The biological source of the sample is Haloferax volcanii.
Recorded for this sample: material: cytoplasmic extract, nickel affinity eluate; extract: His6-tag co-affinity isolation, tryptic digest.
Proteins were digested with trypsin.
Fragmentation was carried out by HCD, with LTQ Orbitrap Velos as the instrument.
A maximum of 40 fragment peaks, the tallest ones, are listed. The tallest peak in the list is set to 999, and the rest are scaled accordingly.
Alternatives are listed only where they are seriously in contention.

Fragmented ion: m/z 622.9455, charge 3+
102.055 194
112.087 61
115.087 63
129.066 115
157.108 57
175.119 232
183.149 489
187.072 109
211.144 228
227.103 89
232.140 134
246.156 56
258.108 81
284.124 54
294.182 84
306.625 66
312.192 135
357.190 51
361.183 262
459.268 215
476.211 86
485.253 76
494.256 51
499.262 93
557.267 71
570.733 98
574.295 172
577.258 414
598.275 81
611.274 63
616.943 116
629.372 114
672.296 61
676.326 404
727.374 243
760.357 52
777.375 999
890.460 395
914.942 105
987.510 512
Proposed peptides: {"RAEAAIDAAAEADDAAAAR plus a calcium ion in place of two protons (+37.947 Da), site not determined": "low"}
Fragment ions:
y1	175.12
y2	246.16
y5	459.27
y6	574.30
y8	760.36
y12^2	570.73
b3	357.19
b5	499.26
b7	727.37
y1-H2O	157.11
y6-NH3	557.27
y7-NH3	672.30
precursor-H2O^3	616.94
int. DAA	258.11
immonium E	102.06
immonium R-NH3	112.09